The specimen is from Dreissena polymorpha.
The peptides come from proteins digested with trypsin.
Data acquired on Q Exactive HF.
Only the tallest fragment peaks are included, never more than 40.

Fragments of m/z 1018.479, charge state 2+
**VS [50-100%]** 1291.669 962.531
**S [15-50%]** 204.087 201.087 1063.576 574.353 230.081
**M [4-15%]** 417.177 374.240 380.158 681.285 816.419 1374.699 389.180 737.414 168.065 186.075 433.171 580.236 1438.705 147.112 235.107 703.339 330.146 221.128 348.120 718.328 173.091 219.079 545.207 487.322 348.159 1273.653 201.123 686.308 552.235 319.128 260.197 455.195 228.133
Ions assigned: y1+ +K at 147.112; y2+ +I at 260.197; y3+ +N at 374.240; y4+ +I at 487.322; y5+ +S at 574.353; y6+ +Y at 737.414; y9+ +PGA at 962.531; y10+ +T at 1063.576; y12+ +PM at 1291.669; y13+ +M[Oxidation] at 1438.705; b2+ +AE at 201.087; b3+ +F at 348.159; y12-H2O+ at 1273.653; y13-CH4SO+ at 1374.699; b3-H2O+ at 330.146; b4-H2O+ at 417.177; b5-H2O+ at 580.236; b6-CH4SO+ at 681.285; a2+ at 173.091; internal SI at 201.123; internal IN at 228.133; internal FS at 235.107; internal PGAY at 389.180; internal FSYM[Oxidation] at 545.207
Peptide call: AEFSYM[Oxidation]PMTPGAYSINIK [99%]
Modifications: oxidation on M6
Chemical formula: C92H138N20O28S2
Calculated monoisotopic mass: 2034.9431 Da
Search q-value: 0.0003
Source protein: Filamin-A (DPMN_032751, A0A9D4RKE0)
Order taken from the database: A1-E2, S4-Y5, P7-M8, P10-A12